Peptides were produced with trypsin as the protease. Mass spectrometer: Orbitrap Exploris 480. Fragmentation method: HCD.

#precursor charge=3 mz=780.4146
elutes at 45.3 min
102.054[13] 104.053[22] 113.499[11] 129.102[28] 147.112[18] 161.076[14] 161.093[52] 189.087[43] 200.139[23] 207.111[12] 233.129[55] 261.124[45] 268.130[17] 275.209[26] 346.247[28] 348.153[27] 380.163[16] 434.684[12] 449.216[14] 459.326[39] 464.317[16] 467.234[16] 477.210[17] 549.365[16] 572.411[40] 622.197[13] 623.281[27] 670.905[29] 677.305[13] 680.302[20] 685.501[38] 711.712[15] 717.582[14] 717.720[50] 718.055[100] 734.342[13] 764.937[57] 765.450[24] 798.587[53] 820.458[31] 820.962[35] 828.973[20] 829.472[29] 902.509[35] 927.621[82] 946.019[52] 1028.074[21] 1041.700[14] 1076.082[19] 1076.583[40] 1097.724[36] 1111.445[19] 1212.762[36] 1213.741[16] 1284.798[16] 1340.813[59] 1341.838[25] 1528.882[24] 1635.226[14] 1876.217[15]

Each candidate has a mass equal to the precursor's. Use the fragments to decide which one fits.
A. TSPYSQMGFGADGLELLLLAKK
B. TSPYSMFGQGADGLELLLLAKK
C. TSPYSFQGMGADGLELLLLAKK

Option: C; peptide: TSPYSFQGMGADGLELLLLAKK.

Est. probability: 0.99
Annotated peaks:
imm(E) 102.054
imm(M) 104.053
y1-18 129.102
y1 147.112
a2 161.093
b2 189.087
int(AK) 200.139
int(PY-28) 233.129
int(PY) 261.124
b3-18 268.130
y2 275.209
y3 346.247
int(SPY) 348.153
y4 459.326
y8^2+ 464.317
y10^2+ 549.365
y5 572.411
int(PYSFQ) 623.281
y13^2+ 670.905
int(PYSFQG) 680.302
y6 685.501
y20^3+ 717.720
y20^3+ iso1 718.055
y15^2+ 764.937
y7 798.587
y16-17^2+ 820.458
y16-17^2+ iso1 820.962
y16^2+ 828.973
y16^2+ iso1 829.472
y17^2+ 902.509
y8 927.621
y18^2+ 946.019
y20^2+ 1076.082
y20^2+ iso1 1076.583
y10 1097.724
y11 1212.762
y13 1340.813
y15 1528.882